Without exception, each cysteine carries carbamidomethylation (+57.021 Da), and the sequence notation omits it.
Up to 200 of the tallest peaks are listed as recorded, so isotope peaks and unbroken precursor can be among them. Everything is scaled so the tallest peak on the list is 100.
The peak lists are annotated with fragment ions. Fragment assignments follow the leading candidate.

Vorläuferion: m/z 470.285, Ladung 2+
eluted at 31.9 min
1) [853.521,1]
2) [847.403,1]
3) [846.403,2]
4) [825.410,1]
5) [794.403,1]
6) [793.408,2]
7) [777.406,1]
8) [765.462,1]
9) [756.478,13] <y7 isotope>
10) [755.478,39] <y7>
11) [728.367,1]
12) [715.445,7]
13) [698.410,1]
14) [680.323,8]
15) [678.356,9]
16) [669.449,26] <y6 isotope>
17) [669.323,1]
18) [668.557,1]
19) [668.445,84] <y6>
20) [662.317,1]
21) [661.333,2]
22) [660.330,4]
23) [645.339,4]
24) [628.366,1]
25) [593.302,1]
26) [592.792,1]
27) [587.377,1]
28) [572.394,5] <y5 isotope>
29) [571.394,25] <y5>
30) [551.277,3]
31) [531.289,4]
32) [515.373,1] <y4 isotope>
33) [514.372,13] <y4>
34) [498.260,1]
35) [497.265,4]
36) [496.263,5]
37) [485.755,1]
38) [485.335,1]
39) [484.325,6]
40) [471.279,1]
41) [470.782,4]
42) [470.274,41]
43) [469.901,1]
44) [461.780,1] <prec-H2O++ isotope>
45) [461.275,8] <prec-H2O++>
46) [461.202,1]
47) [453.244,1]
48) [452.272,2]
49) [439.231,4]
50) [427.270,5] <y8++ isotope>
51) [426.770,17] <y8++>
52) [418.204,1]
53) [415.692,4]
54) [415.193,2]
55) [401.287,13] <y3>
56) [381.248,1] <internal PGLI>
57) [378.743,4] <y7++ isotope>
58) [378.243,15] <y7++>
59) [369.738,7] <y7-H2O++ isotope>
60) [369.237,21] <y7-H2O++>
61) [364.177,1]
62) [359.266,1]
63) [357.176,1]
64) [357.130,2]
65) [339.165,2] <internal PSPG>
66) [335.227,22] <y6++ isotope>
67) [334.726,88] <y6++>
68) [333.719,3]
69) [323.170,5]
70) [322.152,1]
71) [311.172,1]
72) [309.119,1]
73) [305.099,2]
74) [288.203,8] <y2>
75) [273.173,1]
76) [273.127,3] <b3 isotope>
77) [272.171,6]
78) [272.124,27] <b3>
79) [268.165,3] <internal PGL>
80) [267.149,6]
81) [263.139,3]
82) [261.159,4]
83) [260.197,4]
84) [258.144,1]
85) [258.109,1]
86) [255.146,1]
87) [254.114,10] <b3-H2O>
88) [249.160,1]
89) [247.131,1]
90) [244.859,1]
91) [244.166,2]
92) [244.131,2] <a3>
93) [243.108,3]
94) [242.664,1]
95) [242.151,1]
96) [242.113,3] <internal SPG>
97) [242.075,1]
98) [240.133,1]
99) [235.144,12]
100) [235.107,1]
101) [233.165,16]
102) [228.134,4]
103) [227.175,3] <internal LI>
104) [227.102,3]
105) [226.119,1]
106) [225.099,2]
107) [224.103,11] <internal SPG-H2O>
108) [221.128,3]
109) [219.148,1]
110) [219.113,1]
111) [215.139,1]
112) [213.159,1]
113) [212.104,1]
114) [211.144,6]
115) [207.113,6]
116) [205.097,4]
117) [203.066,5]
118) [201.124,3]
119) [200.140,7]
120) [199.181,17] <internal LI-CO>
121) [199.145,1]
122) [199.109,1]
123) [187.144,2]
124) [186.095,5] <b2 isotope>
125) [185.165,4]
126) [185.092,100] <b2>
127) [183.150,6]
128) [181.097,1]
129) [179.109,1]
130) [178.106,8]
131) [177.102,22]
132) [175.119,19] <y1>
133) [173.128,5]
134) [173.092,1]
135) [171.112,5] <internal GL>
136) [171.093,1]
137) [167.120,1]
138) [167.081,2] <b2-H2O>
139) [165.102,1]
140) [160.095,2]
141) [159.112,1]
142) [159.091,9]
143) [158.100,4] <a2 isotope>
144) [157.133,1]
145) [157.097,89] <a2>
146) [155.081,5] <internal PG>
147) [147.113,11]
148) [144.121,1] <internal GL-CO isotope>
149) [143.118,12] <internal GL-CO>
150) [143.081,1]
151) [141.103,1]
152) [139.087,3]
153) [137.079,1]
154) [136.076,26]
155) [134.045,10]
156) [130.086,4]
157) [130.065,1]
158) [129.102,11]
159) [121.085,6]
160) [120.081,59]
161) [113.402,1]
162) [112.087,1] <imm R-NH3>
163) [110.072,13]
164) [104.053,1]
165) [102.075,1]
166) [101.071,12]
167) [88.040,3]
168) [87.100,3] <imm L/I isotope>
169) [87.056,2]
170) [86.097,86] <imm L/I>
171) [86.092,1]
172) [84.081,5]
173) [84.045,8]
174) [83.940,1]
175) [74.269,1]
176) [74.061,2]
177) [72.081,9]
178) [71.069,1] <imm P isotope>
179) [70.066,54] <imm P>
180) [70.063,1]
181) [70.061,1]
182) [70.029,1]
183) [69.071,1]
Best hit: SPSPGLILR (99%)
Formula: C42H74N12O12 | Calculated monoisotopic mass: 938.5549 Da | Intensity explained: 62% | Backbone bonds with an ion: 8 of 8 | Protein match: Uncharacterized protein (PSYICH_LOCUS4752, A0A9P0CTI7) | Organism: Psylliodes chrysocephalus | Precursor neutral mass: 938.555 Da | Order not fixed by the main ion series: none

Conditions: This one is from Psylliodes chrysocephalus. Recorded for this sample: material: whole body, adult females (pool of 4). Protein cleavage by trypsin. Acquisition details: instrument Q Exactive, fragmentation HCD.